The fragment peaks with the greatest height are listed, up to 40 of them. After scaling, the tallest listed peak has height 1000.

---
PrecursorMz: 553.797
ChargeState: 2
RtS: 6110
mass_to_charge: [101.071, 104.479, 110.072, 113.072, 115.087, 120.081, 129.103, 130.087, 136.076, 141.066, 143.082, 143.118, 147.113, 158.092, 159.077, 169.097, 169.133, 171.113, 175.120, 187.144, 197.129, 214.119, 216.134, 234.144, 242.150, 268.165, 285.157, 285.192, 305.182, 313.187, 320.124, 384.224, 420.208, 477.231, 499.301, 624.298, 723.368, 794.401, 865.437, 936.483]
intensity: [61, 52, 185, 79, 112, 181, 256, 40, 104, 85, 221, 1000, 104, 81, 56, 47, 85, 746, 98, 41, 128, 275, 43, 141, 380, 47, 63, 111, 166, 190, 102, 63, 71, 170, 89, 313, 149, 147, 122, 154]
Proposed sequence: AVAAAVFGDASK
Confidence: 99%
Mods: none; Formula: C49H79N13O16; Calculated monoisotopic mass: 1105.5768 Da; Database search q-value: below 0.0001; From protein: General L-amino acid-binding periplasmic protein AapJ (aapJ_3, A0ABR4RH99); Protein positions: 64-75; Measured neutral mass: 1105.579 Da; Residues whose order the peaks leave open: A1-V2
Peak identities:
115.087 → int AA-CO
120.081 → F immonium
129.103 → y1-H2O
130.087 → y1-NH3
141.066 → int AS-H2O
143.082 → int AA
143.118 → a2
147.113 → y1
159.077 → int AS
171.113 → b2
214.119 → int AAA
216.134 → y2-H2O
234.144 → y2
242.150 → b3
285.192 → a4
305.182 → y3
313.187 → b4
320.124 → int FGD
384.224 → b5
420.208 → y4
477.231 → y5
624.298 → y6
723.368 → y7
794.401 → y8
865.437 → y9
936.483 → y10

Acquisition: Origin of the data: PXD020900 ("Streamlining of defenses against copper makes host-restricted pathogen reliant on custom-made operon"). Species of origin: Bordetella bronchiseptica. Protease: trypsin. Mass spectrometer: Q Exactive.